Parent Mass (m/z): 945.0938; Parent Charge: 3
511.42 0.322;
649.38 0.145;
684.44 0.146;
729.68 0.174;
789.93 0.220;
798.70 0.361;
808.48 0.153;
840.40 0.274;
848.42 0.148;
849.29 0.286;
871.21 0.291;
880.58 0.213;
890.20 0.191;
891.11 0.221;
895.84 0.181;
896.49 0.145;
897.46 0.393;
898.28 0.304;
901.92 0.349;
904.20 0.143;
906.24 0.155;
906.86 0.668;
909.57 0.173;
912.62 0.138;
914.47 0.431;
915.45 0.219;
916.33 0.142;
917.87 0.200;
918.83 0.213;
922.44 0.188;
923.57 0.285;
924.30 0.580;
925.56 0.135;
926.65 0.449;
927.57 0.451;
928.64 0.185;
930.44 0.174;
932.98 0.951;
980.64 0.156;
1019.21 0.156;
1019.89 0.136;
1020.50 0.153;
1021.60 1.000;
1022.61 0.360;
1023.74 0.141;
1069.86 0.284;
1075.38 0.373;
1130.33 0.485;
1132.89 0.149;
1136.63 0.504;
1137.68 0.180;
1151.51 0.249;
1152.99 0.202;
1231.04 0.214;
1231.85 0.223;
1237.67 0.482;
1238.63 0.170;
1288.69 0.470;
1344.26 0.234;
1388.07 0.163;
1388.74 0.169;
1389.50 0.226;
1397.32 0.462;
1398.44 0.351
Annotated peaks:
| m/z | ion |
|---|---|
| 649.38 | y5 |
| 924.30 | y7 |
| 1021.60 | y8 |
| 511.42 | y8 2+ |
| 1136.63 | y9 |
| 1237.67 | y10 |
| 729.68 | y12 2+ |
| 798.70 | b13 2+ |
| 849.29 | b14 2+ |
| 906.86 | b15 2+ |
| 1019.89 | b17 2+ |
| 789.93 | b13-H2O 2+ |
| 1022.61 | y8 isotope |
| 1137.68 | y9 isotope |
| 1238.63 | y10 isotope |
Interpretation: LDWSHN[Deamidated]FTNM[Oxidation]LGYTDPQFTELMR (confidence 40%); else LDWSHNFTN[Deamidated]M[Oxidation]LGYTDPQFTELMR (confidence 15%)
Same sequence; the site is what is uncertain.
Neutral mass: 2832.260 Da

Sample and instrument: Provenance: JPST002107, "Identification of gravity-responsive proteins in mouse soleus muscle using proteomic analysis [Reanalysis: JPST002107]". This one is from Mus musculus. Digestion was done with trypsin. Recorded with CID fragmentation (instrument: LTQ Orbitrap Elite). Fragment masses are of low resolution, good to about 0.5 m/z.